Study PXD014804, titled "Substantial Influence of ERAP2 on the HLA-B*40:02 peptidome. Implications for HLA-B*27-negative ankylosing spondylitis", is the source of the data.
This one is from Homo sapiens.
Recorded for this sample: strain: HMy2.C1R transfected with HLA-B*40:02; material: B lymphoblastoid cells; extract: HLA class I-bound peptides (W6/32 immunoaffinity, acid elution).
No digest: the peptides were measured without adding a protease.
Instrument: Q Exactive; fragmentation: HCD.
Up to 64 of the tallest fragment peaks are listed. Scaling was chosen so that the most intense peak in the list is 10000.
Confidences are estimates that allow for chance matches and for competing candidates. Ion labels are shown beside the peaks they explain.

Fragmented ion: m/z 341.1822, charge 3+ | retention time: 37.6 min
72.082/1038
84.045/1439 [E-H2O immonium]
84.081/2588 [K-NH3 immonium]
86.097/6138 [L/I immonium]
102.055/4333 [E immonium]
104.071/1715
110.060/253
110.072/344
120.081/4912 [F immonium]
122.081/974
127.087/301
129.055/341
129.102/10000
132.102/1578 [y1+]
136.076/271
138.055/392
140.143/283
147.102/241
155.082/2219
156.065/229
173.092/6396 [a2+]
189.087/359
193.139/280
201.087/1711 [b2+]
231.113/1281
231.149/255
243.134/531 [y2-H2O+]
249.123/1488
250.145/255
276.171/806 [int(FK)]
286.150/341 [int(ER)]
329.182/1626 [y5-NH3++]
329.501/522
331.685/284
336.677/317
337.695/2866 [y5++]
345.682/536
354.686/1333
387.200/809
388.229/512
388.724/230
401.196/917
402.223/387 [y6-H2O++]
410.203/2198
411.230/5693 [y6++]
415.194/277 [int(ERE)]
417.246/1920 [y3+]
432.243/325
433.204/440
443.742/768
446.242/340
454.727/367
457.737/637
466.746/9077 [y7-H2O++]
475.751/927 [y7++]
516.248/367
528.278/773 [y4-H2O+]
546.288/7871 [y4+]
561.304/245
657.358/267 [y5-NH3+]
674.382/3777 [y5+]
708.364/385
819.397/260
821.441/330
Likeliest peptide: AEFKEREL (confident, 99%)
Mods: none
Precursor mass error: +0.7 ppm
Protein: Transmembrane protein 131-like (TMEM131L, A2VDJ0)
Protein positions: 1097-1104
Organism: Homo sapiens
Precursor neutral mass: 1020.525 Da
Order not fixed by the main ion series: R6-E7